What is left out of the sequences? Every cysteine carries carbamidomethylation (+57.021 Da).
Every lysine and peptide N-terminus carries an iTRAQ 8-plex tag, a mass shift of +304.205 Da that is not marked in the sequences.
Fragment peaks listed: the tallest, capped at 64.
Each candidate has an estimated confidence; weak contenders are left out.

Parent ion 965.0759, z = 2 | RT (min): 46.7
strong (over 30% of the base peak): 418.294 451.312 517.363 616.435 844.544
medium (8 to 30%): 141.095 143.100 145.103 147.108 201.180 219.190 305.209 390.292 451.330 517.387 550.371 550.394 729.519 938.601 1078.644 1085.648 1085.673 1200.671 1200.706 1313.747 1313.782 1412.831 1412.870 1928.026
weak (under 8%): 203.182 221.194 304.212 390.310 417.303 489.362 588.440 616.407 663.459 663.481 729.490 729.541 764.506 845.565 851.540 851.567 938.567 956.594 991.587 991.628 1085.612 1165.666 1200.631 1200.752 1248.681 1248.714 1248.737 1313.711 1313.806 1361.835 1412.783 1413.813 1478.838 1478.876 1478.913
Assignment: IVVLDFSSTLVK (secure)
Mods: only the fixed ones; Molecular formula: C76[13C]14H153N19[15N]2O24; Protein match: Stress-response A/B barrel domain-containing protein (Ahy_A08g039458, A0A444Y7G3); Species: Arachis hypogaea; Residues whose order the peaks leave open: none
Annotated peaks: 418.294 -> b1; 517.363 -> b2; 451.312 -> y1; 616.435 -> b3; 844.544 -> b5; 729.519 -> b4; 550.394 -> y2; 1085.648 -> y7; 1313.747 -> y9; 1200.671 -> y8; 1412.831 -> y10; 1078.644 -> b7; 938.567 -> y6; 991.628 -> b6; 588.440 -> a3; 1478.876 -> b11; 851.540 -> y5; 663.481 -> y3; 764.506 -> y4; 489.362 -> a2; 956.594 -> p-NH3++; 1248.714 -> b9-H2O; 1165.666 -> b8

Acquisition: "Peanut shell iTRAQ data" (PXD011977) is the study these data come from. The sample material stems from Arachis hypogaea. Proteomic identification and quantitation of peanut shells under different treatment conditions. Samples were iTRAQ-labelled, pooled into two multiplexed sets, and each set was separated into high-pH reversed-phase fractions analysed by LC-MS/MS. Recorded for this sample: run type: fraction series; material: shell; extract: high-pH reversed-phase peptide fraction; itraq channels: mixed treatment conditions. Proteolytic enzyme: trypsin. Mass spectrometer used: TripleTOF 5600.